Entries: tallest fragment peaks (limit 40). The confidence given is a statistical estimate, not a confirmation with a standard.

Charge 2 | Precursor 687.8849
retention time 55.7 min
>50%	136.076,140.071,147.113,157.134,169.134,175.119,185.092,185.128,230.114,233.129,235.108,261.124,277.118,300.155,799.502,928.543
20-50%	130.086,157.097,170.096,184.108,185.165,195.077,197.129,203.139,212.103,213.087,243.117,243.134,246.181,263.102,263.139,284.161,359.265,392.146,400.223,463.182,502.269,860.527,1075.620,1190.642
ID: IADFELPTITVR
Probability correct: 90%
Next best: nothing close
Modifications: none
Monoisotopic mass: 1373.7555 Da
Mass error: -0.2 ppm
Share of listed intensity explained: 29%
Bonds covered: 5 of 11
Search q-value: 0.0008
Source protein: Apolipoprotein B (APOB, A0A3Q2HRX3)
Organism: Equus caballus
Neutral mass: 1373.755 Da
Order not fixed by the main ion series: I1-A2, L6-V11
Identified fragments:
m/z 157.134: a2
m/z 175.119: y1
m/z 185.128: b2
m/z 300.155: b3
m/z 392.146: int. DFE
m/z 463.182: int. ADFE
m/z 799.502: y7
m/z 928.543: y8
m/z 1075.620: y9
m/z 1190.642: y10

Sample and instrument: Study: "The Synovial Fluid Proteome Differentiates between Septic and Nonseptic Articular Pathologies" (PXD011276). The sample comes from Equus caballus. Digest: trypsin. Data were collected on Q Exactive.